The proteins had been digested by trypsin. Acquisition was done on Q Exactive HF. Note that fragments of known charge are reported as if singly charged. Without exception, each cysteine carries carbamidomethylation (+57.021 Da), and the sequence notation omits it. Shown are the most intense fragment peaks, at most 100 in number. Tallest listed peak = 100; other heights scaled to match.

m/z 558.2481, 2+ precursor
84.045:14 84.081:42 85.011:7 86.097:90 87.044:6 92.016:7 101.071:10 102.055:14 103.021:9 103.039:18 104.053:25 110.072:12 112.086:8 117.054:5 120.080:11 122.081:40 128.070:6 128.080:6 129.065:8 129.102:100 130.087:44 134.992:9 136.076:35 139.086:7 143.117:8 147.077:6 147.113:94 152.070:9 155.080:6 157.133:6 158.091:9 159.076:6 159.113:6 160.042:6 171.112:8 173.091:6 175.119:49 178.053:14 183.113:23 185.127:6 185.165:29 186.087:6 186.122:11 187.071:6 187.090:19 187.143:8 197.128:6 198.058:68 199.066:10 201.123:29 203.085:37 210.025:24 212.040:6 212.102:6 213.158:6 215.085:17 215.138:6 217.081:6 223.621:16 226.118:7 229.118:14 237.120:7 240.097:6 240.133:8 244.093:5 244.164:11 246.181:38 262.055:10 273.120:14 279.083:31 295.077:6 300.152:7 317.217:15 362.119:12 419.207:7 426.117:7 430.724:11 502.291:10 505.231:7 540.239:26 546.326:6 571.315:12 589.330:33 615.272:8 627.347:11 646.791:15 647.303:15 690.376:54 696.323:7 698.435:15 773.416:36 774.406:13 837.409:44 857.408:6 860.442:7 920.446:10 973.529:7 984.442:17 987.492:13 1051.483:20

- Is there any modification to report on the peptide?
  Yes (oxidation on M2 and oxidation on M3).

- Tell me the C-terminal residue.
  K = lysine.

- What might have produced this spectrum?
  MM[Oxidation]M[Oxidation]TSGQAVK (strong); or M[Oxidation]MM[Oxidation]TSGQAVK (very weak)
The fragments leave the site open.

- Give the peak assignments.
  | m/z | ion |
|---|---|
| 147.113 | y1 |
| 246.181 | y2 |
| 317.217 | y3 |
| 502.291 | y5 |
| 589.330 | y6 |
| 690.376 | y7 |
| 837.409 | y8 |
| 419.207 | y8^2 |
| 984.442 | y9 |
| 279.083 | b2 |
| 426.117 | b3 |
| 129.102 | y1-18 |
| 130.087 | y1-17 |
| 571.315 | y6-18 |
| 773.416 | y8-64 |
| 920.446 | y9-64 |
| 215.085 | b2-64 |
| 362.119 | b3-64 |
| 273.120 | internal SGQ |
| 84.045 | imm Q-17 |
| 84.081 | imm K-17 |
| 101.071 | imm Q |
| 104.053 | imm M |

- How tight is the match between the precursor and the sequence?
  Referenced to the computed m/z of 558.2483, the error is -0.4 ppm.